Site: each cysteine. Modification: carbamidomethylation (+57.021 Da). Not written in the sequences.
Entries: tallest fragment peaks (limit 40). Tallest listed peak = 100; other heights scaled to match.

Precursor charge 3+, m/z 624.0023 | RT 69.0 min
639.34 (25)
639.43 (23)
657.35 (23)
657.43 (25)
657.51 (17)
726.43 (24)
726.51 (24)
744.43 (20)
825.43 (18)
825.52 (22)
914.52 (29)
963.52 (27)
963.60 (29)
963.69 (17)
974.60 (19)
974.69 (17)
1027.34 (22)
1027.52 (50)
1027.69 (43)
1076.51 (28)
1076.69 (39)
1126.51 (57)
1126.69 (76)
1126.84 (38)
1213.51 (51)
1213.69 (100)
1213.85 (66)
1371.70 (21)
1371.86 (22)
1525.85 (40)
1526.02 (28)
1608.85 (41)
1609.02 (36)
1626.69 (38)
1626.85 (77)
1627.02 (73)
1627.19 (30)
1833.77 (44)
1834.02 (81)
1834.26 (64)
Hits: {"NTDKDALGVLVSGTPGTPK": 0.90}
Error: +0.4 ppm; Explained intensity: 32%; Bond coverage: 7 of 18; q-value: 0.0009; Protein match: Alanine dehydrogenase (ald, A0AAE2JTL9); Residues: 149-167; Precursor neutral mass: 1868.985 Da; Stretches of unproven order: N1-V9, G13-T14, P15-G16, P18-K19
Peak assignments:
- y_7-H2O, 639.34
- y_7, 657.43
- y_8, 744.43
- y_9-H2O, 825.52
- b_9, 914.52
- b_10, 1027.52
- b_11, 1126.69
- b_12, 1213.69
- b_14, 1371.86
- b_16, 1525.85
- b_17, 1626.85

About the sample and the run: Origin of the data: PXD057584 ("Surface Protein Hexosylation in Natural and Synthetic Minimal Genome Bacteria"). Organisms in this study: Mycoplasmoides genitalium G37 and Mycoplasma mycoides subsp. capri str. GM12. Experimental condition: strain: JCVI-Syn3A; material: membrane-enriched cell fraction; genotype: synthetic minimal genome; medium: SP4 medium with 3 mg/mL maltose; time: stationary phase; extract: trypsin/Lys-C digest, C18 cleanup. The enzyme used for digestion was trypsin. Source instrument: LTQ Orbitrap Velos Pro. Fragments were measured at unit resolution, so match them within 0.5 m/z.